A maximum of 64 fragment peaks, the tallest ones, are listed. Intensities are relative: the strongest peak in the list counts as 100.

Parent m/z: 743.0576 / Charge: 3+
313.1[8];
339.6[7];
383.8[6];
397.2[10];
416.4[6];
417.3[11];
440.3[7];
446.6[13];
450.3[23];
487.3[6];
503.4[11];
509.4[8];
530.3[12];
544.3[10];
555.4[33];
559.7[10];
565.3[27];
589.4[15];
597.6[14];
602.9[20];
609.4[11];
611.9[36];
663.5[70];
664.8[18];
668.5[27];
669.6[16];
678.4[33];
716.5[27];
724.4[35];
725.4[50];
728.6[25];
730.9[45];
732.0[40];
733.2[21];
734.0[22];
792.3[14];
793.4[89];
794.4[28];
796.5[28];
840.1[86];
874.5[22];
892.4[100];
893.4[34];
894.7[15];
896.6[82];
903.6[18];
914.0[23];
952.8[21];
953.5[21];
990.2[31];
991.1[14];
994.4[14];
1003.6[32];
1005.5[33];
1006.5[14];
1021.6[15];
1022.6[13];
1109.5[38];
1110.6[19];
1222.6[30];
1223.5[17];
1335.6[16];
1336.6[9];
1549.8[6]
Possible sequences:
* TR(+10)LQQELDDLLVDLDHQR(+10) - high, 99%
Elemental formula: C81[13C]12H155N21[15N]8O33; Mass error: +0.1 ppm; Bond coverage: 12 of 17; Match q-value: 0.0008; Source protein: Myosin-9 (MYH9, P35579); Location: 1416-1433; Species: Homo sapiens; Measured neutral mass: 2226.151 Da
Fragment assignments:
313.1[8] <y2>;
339.6[7] <y5++>;
383.8[6] <b6++>;
397.2[10] <y6++>;
416.4[6] <unassigned>;
417.3[11] <unassigned>;
440.3[7] <b7++>;
446.6[13] <unassigned>;
450.3[23] <y3>;
487.3[6] <unassigned>;
503.4[11] <y8++>;
509.4[8] <b4>;
530.3[12] <unassigned>;
544.3[10] <unassigned>;
555.4[33] <b9++>;
559.7[10] <y9++>;
565.3[27] <y4>;
589.4[15] <unassigned>;
597.6[14] <unassigned>;
602.9[20] <b10-H2O++>;
609.4[11] <a5>;
611.9[36] <b10++>;
663.5[70] <unassigned>;
664.8[18] <unassigned>;
668.5[27] <b11++>;
669.6[16] <unassigned>;
678.4[33] <y5>;
716.5[27] <unassigned>;
724.4[35] <unassigned>;
725.4[50] <unassigned>;
728.6[25] <unassigned>;
730.9[45] <unassigned>;
732.0[40] <unassigned>;
733.2[21] <unassigned>;
734.0[22] <unassigned>;
792.3[14] <unassigned>;
793.4[89] <y6>;
794.4[28] <y6 iso1>;
796.5[28] <unassigned>;
840.1[86] <unassigned>;
874.5[22] <y7-H2O>;
892.4[100] <y7>;
893.4[34] <y7 iso1>;
894.7[15] <unassigned>;
896.6[82] <unassigned>;
903.6[18] <unassigned>;
914.0[23] <unassigned>;
952.8[21] <unassigned>;
953.5[21] <unassigned>;
990.2[31] <unassigned>;
991.1[14] <unassigned>;
994.4[14] <b8>;
1003.6[32] <unassigned>;
1005.5[33] <y8>;
1006.5[14] <y8 iso1>;
1021.6[15] <unassigned>;
1022.6[13] <unassigned>;
1109.5[38] <b9>;
1110.6[19] <b9 iso1>;
1222.6[30] <b10>;
1223.5[17] <b10 iso1>;
1335.6[16] <b11>;
1336.6[9] <b11 iso1>;
1549.8[6] <b13>

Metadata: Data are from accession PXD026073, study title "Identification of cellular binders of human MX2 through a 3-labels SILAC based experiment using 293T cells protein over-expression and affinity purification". Source organism: Homo sapiens. The study searches for cellular proteins that bind the interferon-induced antiviral protein MX2 in human 293T cells. Tagged MX2, MX1, the MX2 R11-13A mutant, GFP or GFP fused to the MX2 amino-terminal domain, or empty vector were over-expressed in cells labelled by 3-plex SILAC, affinity purified, pooled and compared by binding protein ratios. Experimental condition: strain: 293T; material: cell lysate; extract: streptavidin affinity purification. The proteins were cleaved with trypsin. Spectrometer: LTQ Orbitrap Velos. The fragment scans are low resolution (about ±0.5 m/z).